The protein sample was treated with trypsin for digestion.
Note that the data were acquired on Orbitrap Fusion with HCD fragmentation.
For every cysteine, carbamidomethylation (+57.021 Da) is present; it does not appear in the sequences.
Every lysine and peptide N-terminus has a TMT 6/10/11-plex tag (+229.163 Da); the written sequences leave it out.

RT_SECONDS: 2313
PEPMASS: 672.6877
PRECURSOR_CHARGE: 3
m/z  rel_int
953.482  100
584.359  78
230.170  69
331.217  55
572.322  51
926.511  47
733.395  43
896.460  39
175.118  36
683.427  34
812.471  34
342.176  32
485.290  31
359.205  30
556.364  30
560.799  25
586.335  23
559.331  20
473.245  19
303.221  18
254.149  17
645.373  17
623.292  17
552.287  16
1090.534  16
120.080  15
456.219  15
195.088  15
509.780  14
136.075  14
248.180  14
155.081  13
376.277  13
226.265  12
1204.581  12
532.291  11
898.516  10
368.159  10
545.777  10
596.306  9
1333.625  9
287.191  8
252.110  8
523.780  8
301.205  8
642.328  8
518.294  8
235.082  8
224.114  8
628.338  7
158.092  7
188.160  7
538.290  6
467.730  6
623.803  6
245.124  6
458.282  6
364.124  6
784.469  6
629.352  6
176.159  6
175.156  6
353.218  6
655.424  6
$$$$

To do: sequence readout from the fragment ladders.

The 3+ precursor at m/z 672.6877 corresponds to a neutral mass of 2015.041 Da.

Series: y; read from: C-terminus; start: water plus a proton (19.018):
y1 175.118: +156.100 = R
y3 359.205: +184.087 = a gap that fits P + S (order open)
y4 473.245: +114.040 = N
y5 586.335: +113.090 = L/I
y6 733.395: +147.060 = F
y7 896.460: +163.065 = Y
y8 953.482: +57.022 = G
y9 1090.534: +137.052 = H
y10 1204.581: +114.047 = N
y11 1333.625: +129.044 = E
Step from the final y ion to the whole peptide (MH+): 682.42 = a gap (residues unknown)

b ladder, starting at 1.007 for a proton, read from the N-terminus:
b1 331.217: +330.210 = T with the terminal +229.16
b3 485.290: +154.073 = a gap that fits G + P (order open)
b4 584.359: +99.069 = V
b5 683.427: +99.068 = V
b6 812.471: +129.044 = E
b7 926.511: +114.040 = N

So far the sequence reads T<154.073>VVENHGYFLN<184.087>R, with masses in place of the unread parts. L stands for leucine or isoleucine, which have the same mass.

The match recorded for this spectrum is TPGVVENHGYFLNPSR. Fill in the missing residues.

- PG: calculated 154.074, observed 154.073
- PS: calculated 184.085, observed 184.087
Its calculated mass is 2015.043 Da, and the precursor gives 2015.041.

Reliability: 99%
What each peak is:
120.08 immonium F
136.08 immonium Y
155.08 internal-PG
158.09 y1-17
175.12 y1
195.09 internal-HG
224.11 internal-NH-28
230.17 cleaved tag
245.12 y2-17
252.11 internal-NH
254.15 internal-PGV
303.22 a1
331.22 b1
342.18 y3-17
353.22 internal-PGVV
359.21 y3
368.16 internal-GYF
456.22 y4-17
473.25 y4
485.29 b3
523.78 b8-17^2+
532.29 b8^2+
545.78 y9^2+
552.29 b9-17^2+
556.36 a4
560.80 b9^2+
584.36 b4
586.34 y5
596.31 internal-PGVVEN
642.33 b10^2+
683.43 b5
733.40 y6
784.47 a6
812.47 b6
896.46 y7
898.52 a7
926.51 b7
953.48 y8
1090.53 y9
1204.58 y10
1333.63 y11